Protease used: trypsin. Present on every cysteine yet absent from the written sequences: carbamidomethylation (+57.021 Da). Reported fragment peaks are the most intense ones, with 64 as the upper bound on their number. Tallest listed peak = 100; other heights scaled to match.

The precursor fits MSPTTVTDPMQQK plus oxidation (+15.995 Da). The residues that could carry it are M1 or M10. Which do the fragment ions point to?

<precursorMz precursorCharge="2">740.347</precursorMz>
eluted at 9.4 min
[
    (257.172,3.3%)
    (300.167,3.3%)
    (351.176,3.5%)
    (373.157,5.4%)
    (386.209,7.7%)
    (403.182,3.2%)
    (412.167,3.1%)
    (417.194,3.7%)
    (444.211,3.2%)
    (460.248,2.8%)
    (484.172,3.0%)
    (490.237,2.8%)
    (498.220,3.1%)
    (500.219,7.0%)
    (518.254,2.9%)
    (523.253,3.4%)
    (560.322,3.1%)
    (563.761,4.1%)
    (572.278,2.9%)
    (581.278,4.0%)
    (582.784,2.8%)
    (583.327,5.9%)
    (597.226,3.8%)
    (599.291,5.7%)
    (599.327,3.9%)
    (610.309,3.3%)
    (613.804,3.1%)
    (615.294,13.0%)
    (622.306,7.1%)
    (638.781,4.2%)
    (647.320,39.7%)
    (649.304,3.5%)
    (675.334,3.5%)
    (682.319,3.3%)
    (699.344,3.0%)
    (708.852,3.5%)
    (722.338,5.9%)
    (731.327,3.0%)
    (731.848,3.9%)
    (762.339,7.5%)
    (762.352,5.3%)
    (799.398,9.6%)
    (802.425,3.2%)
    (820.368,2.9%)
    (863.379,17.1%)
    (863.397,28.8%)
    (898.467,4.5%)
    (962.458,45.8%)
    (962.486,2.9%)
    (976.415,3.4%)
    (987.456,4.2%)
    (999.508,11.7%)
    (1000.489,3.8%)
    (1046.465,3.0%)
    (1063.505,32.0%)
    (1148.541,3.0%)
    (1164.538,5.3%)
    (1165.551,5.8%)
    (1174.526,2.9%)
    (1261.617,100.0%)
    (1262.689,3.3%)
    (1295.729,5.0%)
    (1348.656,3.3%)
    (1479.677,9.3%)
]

A fit to y5+ at 647.320, y8+ at 962.458 and y11+ at 1261.617 is obtained with M10 and not with M1. Site assignment: M10 (MSPTTVTDPM[Oxidation]QQK).

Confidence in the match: 99%
Annotated peaks:
m/z 373.157: y6-NH3++
m/z 386.209: y3-NH3+
m/z 500.219: b5-H2O+
m/z 523.253: y9-H2O++
m/z 582.784: y10++
m/z 599.291: b6-H2O+
m/z 622.306: y11-H2O++
m/z 647.320: y5+
m/z 731.327: p-H2O++
m/z 762.339: y6+
m/z 799.398: y7-CH4SO+
m/z 863.397: y7+
m/z 898.467: y8-CH4SO+
m/z 962.458: y8+
m/z 999.508: y9-CH4SO+
m/z 1046.465: y9-NH3+
m/z 1063.505: y9+
m/z 1164.538: y10+
m/z 1165.551: y10+ isotope
m/z 1261.617: y11+
m/z 1348.656: y12+
m/z 1479.677: p+